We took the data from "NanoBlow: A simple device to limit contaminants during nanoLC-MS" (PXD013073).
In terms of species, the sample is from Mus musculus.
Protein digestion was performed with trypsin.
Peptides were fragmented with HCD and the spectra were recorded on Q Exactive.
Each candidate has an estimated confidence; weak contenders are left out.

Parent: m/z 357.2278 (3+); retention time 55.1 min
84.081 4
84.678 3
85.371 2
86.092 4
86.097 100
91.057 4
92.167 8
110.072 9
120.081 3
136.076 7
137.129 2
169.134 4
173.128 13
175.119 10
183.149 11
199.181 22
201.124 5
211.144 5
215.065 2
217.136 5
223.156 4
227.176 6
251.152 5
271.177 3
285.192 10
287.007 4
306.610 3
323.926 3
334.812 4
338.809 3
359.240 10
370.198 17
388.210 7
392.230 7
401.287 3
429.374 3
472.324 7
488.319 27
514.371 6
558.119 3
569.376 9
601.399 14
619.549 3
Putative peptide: TRRSPALLR (likely, 80%); HIHIPLLAR (unlikely, 10%)
Precursor neutral mass: 1068.662 Da
Peaks accounted for (best match):
ion	m/z
imm. L/I	86.097
y1	175.119
b4++	251.152
y2-NH3	271.177
y5++	285.192
y3	401.287
y4	472.324
y5	569.376